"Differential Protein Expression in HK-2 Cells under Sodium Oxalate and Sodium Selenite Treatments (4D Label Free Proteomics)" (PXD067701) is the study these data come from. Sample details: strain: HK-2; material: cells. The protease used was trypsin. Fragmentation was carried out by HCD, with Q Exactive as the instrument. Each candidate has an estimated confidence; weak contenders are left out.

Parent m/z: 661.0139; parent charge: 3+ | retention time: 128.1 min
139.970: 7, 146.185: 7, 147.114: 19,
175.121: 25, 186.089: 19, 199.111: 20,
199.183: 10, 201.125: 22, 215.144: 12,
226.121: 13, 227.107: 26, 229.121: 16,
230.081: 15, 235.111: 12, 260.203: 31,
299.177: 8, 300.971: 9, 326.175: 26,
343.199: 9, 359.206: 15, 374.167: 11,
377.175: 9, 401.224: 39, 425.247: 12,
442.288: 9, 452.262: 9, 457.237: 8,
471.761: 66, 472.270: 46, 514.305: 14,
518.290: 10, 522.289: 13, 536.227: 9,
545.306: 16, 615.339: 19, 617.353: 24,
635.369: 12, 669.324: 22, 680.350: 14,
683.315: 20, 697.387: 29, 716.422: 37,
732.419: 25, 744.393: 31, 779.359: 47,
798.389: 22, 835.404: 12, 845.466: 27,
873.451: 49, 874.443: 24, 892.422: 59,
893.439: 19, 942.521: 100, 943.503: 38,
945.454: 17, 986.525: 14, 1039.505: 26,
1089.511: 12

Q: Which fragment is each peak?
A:
| m/z | ion |
|---|---|
| 147.114 | y1 +K |
| 518.290 | y4 +EEI |
| 617.353 | y5 +V |
| 716.422 | y6 +V |
| 845.466 | y7 +E |
| 942.521 | y8 +P |
| 471.761 | y8 2+ |
| 343.199 | b3 +DKV |
| 892.422 | b7 |
| 1039.505 | b8 +F |
| 226.121 | b2-H2O |
| 227.107 | b2-NH3 |
| 326.175 | b3-NH3 |

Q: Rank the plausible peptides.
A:
1. DKVFC[Carbamidomethyl]ELFPEVVEEIK (prob. 99%)

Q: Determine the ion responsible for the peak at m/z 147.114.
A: m/z: 147.114 | Ion: y1 | Description: the last residue (K), charge 1+